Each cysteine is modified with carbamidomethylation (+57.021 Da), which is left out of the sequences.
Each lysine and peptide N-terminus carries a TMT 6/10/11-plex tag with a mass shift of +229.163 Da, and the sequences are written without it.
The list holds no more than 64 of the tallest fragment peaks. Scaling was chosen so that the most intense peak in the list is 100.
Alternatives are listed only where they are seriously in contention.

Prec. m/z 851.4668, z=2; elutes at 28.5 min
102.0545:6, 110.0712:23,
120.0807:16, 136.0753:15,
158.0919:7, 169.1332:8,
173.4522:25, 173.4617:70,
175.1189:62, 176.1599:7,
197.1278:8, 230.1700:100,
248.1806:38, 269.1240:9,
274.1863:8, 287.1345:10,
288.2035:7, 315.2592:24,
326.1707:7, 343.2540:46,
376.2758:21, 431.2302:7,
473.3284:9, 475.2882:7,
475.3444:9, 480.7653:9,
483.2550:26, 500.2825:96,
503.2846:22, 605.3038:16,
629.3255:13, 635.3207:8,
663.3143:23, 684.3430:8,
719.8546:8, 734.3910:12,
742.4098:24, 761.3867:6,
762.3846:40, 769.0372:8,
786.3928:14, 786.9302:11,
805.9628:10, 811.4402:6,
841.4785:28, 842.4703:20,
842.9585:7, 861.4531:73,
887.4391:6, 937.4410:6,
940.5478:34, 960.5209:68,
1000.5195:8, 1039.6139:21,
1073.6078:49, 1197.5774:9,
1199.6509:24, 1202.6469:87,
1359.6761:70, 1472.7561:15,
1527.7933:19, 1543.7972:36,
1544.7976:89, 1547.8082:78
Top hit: LCCVVVLEPVER - 0.99
Modified residues: only the fixed ones; Calculated mass: 1700.9156 Da; Mass error: +2.0 ppm; Share of listed intensity explained: 61%; Bond coverage: 9 of 11; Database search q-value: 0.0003; Source protein: PAS domain-containing serine/threonine-protein kinase (PASK, Q96RG2); Protein's organism: Homo sapiens; Precursor neutral mass: 1700.919 Da; Stretches of unproven order: P9-E11
Assigned peaks:
230.1700: tag ion
500.2825: y4
1202.6469: b8
861.4531: b5
1359.6761: y11
960.5209: b6
175.1189: y1
1073.6078: b7
343.2540: b1
762.3846: b4
940.5478: y8
841.4785: y7
483.2550: y4-NH3
315.2592: a1
742.4098: y6
1199.6509: y10
663.3143: b3
503.2846: b2
1039.6139: y9
629.3255: y5
734.3910: a4
287.1345: y2-NH3
169.1332: internal PV-CO
197.1278: internal PV
635.3207: a3
158.0919: y1-NH3
475.2882: a2
326.1707: internal EPV
842.9585: precursor-NH3 2+
102.0545: imm E

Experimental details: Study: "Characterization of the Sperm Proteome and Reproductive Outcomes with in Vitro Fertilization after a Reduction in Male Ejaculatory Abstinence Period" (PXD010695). Organism: Homo sapiens. Conditions of this sample: material: sperm from semen; clinical group: normal. Digestion: trypsin. Data were collected with HCD fragmentation on Orbitrap Fusion.